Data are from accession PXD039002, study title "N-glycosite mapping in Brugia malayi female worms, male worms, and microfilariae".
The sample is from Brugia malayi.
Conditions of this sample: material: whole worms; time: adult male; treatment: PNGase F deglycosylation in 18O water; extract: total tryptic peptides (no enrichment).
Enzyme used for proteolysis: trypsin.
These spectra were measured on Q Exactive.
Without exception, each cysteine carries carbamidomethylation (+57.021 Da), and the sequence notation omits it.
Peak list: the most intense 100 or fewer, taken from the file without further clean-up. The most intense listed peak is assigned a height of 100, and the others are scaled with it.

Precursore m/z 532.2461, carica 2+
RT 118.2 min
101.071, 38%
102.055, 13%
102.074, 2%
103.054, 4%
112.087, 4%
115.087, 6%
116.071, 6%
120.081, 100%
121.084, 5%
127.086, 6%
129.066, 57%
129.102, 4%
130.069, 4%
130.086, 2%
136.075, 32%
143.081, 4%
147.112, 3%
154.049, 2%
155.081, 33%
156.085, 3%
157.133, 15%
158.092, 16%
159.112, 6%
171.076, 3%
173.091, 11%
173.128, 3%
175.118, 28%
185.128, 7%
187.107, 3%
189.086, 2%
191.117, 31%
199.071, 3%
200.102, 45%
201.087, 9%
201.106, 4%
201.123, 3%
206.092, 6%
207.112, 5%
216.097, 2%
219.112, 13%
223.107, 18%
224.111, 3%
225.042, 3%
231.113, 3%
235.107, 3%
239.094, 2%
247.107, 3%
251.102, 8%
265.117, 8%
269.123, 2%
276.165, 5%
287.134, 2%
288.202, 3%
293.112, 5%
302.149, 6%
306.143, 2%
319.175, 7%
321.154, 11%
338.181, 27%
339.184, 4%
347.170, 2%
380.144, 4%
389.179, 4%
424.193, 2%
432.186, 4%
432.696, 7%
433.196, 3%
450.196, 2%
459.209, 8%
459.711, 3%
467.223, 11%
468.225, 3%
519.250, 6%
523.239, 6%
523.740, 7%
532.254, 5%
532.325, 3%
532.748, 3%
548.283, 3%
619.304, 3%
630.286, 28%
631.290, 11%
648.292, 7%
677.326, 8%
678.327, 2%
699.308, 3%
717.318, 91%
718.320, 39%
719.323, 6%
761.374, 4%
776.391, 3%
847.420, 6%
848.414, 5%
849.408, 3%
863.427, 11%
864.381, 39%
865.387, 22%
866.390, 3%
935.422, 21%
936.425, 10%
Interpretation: GAAFSYEYR
Reliability: almost certain
Mods: none
Chemical formula: C49H66N12O15
Backbone bonds with an ion: 7 of 8
Protein match: Fatty acid synthase (Bm2014, A0A4E9F532)
Measured neutral mass: 1062.478 Da
Stretches of unproven order: G1-A2
Ion assignments: 120.081: imm(F); 717.318: y5; 129.066: b2; 200.102: b3; 718.320: y5 isotope; 864.381: y6; 101.071: a2; 136.075: imm(Y); 191.117: internal-AF-CO; 630.286: y4; 175.118: y1; 338.181: y2; 865.387: y6 isotope; 935.422: y7; 223.107: internal-SY-CO; 158.092: y1-NH3; 102.055: imm(E); 219.112: internal-AF; 467.223: y3; 321.154: y2-NH3; 631.290: y4 isotope; 936.425: y7 isotope; 265.117: internal-YE-CO; 251.102: internal-SY; 459.209: y7-H2O 2+; 319.175: a4; 432.696: y6 2+; 523.740: prec-H2O 2+ isotope; 523.239: prec-H2O 2+; 115.087: internal-AA-CO; 719.323: y5 2nd isotope; 207.112: internal-FS-CO; 293.112: internal-YE; 121.084: imm(F) isotope; 130.069: b2 isotope; 112.087: imm(R-NH3); 201.106: b3 isotope; 143.081: internal-AA; 380.144: internal-SYE; 339.184: y2 isotope; 866.390: y6 2nd isotope; 235.107: internal-FS; 459.711: y7-H2O 2+ isotope; 433.196: y6 2+ isotope; 699.308: y5-H2O; 468.225: y3 isotope; 224.111: internal-SY-CO isotope; 450.196: y3-NH3; 306.143: internal-AFS; 102.074: a2 isotope; 347.170: b4
Probable co-eluting peptide: AESVEMELR, charge 2, m/z 532.26; its peaks: 201.087: b2; 288.202: y2; 548.283: y4; 677.326: y5; 776.391: y6; 863.427: y7